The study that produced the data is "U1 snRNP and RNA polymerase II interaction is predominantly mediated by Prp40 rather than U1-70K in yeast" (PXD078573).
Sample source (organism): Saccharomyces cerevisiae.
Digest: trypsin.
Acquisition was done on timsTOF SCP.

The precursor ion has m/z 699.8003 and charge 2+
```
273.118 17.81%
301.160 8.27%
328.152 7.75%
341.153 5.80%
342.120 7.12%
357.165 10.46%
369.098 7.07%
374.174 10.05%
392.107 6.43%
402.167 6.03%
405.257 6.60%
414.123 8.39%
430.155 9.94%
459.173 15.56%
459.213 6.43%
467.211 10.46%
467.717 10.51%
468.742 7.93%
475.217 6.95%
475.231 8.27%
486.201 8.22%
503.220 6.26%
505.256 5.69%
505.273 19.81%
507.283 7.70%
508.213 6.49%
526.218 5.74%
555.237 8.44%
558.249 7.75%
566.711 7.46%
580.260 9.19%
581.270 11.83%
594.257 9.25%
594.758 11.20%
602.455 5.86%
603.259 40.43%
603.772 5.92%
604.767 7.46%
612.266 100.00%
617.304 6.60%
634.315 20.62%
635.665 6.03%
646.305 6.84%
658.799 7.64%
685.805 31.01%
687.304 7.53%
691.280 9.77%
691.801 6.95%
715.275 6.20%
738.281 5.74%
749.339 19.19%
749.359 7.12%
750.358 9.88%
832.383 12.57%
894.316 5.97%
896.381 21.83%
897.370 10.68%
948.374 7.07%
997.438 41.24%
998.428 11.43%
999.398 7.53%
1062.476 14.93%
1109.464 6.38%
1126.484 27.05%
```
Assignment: [Formyl]-FPETM[Oxidation]DETQTR
Match confidence: high, 85%
Also possible: -
Formula: C57H87N15O24S
Monoisotopic mass: 1397.5769 Da
Intensity explained: 48%
Backbone bonds with an ion: 7 of 10
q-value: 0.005
Protein: DNA-directed RNA polymerase II subunit RPB1 (RPO21, P04050)
Residues: 37-47
Taxon: Saccharomyces cerevisiae
Measured neutral mass: 1397.586 Da
Matched peaks:
328.15,PET internal
374.17,a3
402.17,b3
475.22,a4
503.22,b4
505.27,y4
603.26,y10-18^2
612.27,y10^2
634.32,y5
691.28,parent-17^2
749.34,y6
832.38,y7-64
894.32,b7
896.38,y7
997.44,y8
1062.48,y9-64
1109.46,y9-17
1126.48,y9